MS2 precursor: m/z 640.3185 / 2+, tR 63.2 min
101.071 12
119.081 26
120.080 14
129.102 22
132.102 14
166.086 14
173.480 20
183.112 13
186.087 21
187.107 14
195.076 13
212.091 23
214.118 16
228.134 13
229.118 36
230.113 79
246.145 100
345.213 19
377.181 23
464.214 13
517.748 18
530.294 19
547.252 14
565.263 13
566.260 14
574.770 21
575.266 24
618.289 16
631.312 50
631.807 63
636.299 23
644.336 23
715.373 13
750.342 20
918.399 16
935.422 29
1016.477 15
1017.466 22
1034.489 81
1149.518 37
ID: TQFSTANGQVNL - 99%
Modifications: none | Chemical formula: C54H86N16O20 | Theoretical neutral mass: 1278.6204 Da | Mass error: +1.6 ppm | Intensity explained: 75% | Backbone bonds with an ion: 9 of 11 | Organism: Homo sapiens | Measured neutral mass: 1278.622 Da | Order not fixed by the main ion series: T1-Q2, G8-Q9
Labelled peaks: 132.102 (y1+ +L) | 246.145 (y2+ +N) | 345.213 (y3+ +V) | 530.294 (y5+ +GQ) | 644.336 (y6+ +N) | 715.373 (y7+ +A) | 230.113 (b2+ +TQ) | 377.181 (b3+ +F) | 464.214 (b4+ +S) | 565.263 (b5+ +T) | 636.299 (b6+ +A) | 750.342 (b7+ +N) | 935.422 (b9+ +GQ) | 1034.489 (b10+ +V) | 228.134 (y2-H2O+) | 229.118 (y2-NH3+) | 547.252 (b5-H2O+) | 618.289 (b6-H2O+) | 918.399 (b9-NH3+) | 1016.477 (b10-H2O+) | 1017.466 (b10-NH3+) | 631.312 (precursor-H2O++) | 631.807 (precursor-NH3++) | 186.087 (internal AN) | 214.118 (internal VN) | 101.071 (imm(Q)) | 120.080 (imm(F))

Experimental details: The sample originates from Homo sapiens. Conditions of this sample: run type: fraction series; strain: SK-N-MC expressing HLA-A*02:01; material: cells; health: Ewing sarcoma; treatment: interferon gamma; dose: 100 IU/mL; time: 24 h; extract: HLA class I peptides (bb7.2 immunoprecipitation); fraction: 6. Sample preparation did not include digestion with a protease. Instrument used: Orbitrap Fusion. Fragmentation used: HCD.